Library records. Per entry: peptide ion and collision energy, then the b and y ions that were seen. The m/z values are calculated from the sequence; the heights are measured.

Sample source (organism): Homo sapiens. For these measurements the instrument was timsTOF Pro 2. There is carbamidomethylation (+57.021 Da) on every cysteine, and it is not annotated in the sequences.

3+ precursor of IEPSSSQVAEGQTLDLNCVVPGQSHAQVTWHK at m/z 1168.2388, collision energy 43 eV
(514.25, 0.48) <b5> | (688.35, 1.00) <y12²⁺> | (729.34, 0.15) <b7> | (828.41, 0.46) <b8> | (924.45, 0.38) <y16²⁺> | (1028.49, 0.10) <b10> | (1038.51, 0.38) <y18²⁺> | (1093.55, 0.11) <y9>
(1145.57, 0.73) <y20²⁺> | (1213.57, 0.13) <b12> | (1238.11, 0.50) <y22²⁺> | (1302.63, 0.43) <y23²⁺> | (1417.17, 0.11) <b27²⁺> | (1451.72, 0.12) <y26²⁺> | (1495.23, 0.23) <y27²⁺> | (1538.75, 0.26) <y28²⁺>
(1630.79, 0.60) <y30²⁺>

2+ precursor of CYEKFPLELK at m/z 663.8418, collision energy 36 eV
(260.20, 0.52) <y2> | (324.10, 0.50) <b2> | (389.24, 0.44) <y3> | (453.14, 0.53) <b3> | (502.32, 0.82) <y4> | (581.24, 1.00) <b4> | (599.38, 0.93) <y5> | (728.31, 0.25) <b5>
(746.44, 0.55) <y6> | (874.54, 0.11) <y7> | (938.44, 0.10) <b7> | (1003.58, 0.59) <y8> | (1067.49, 0.50) <b8> | (1166.65, 0.23) <y9> | (1180.57, 0.75) <b9>

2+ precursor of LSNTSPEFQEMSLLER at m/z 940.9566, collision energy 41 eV
(304.16, 0.13) <y2> | (315.17, 0.14) <b3> | (416.21, 0.53) <b4> | (417.25, 0.30) <y3> | (503.25, 0.71) <b5> | (530.33, 0.47) <y4> | (617.36, 0.58) <y5> | (729.34, 0.53) <b7>
(748.40, 0.16) <y6> | (876.41, 0.13) <b8> | (877.44, 0.66) <y7> | (1004.47, 0.58) <b9> | (1005.50, 0.16) <y8> | (1133.51, 0.16) <b10> | (1152.57, 0.34) <y9> | (1281.61, 0.55) <y10>
(1378.67, 1.00) <y11> | (1465.70, 0.14) <y12> | (1566.75, 0.16) <y13> | (1680.79, 0.35) <y14>

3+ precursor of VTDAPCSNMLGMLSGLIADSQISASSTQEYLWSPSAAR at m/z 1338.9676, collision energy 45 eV
(501.28, 0.24) <y5> | (588.31, 0.84) <y6> | (731.30, 0.25) <b7> | (774.39, 0.69) <y7> | (845.35, 0.40) <b8> | (870.91, 0.12) <y16²⁺> | (887.47, 0.12) <y8> | (1128.03, 1.00) <y21²⁺>
(1146.49, 0.35) <b11> | (1277.53, 0.24) <b12> | (1369.69, 0.40) <y26²⁺> | (1390.62, 0.23) <b13> | (1477.65, 0.11) <b14> | (1647.75, 0.10) <b16>

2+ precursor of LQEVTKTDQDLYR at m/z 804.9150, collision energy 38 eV
(371.19, 0.76) <b3> | (451.27, 0.37) <y3> | (470.26, 0.36) <b4> | (566.29, 0.81) <y4> | (694.35, 0.36) <y5> | (809.38, 0.20) <y6> | (910.43, 1.00) <y7> | (915.48, 0.47) <b8>
(1139.57, 0.88) <y9> | (1158.56, 0.17) <b10> | (1238.64, 0.44) <y10> | (1367.68, 0.17) <y11>

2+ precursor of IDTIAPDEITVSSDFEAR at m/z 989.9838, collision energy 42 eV
(246.16, 0.18) <y2> | (330.17, 0.54) <b3> | (375.20, 0.55) <y3> | (443.25, 0.61) <b4> | (514.29, 1.00) <b5> | (522.27, 0.50) <y4> | (611.34, 0.10) <b6> | (637.29, 0.17) <y5>
(724.33, 0.36) <y6> | (726.37, 0.22) <b7> | (811.36, 0.48) <y7> | (855.41, 0.18) <b8> | (910.43, 0.58) <y8> | (968.49, 0.37) <b9> | (1011.47, 0.38) <y9> | (1069.54, 0.29) <b10>
(1124.56, 0.21) <y10> | (1168.61, 0.10) <b11> | (1253.60, 0.28) <y11> | (1255.64, 0.40) <b12> | (1368.63, 0.35) <y12> | (1465.68, 0.73) <y13> | (1536.72, 0.87) <y14>

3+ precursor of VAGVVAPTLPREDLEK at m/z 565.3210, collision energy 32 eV
(327.20, 0.49) <b4> | (389.24, 0.41) <y3> | (443.74, 1.00) <y7²⁺> | (550.80, 0.85) <y9²⁺> | (599.33, 0.53) <y10²⁺> | (633.31, 0.20) <y5> | (634.85, 0.22) <y11²⁺> | (653.36, 0.23) <b13²⁺>
(789.41, 0.17) <y6> | (886.46, 0.28) <y7> | (999.55, 0.30) <y8> | (1100.59, 0.10) <y9> | (1197.65, 0.28) <y10> | (1268.68, 0.09) <y11> | (1367.75, 0.09) <y12>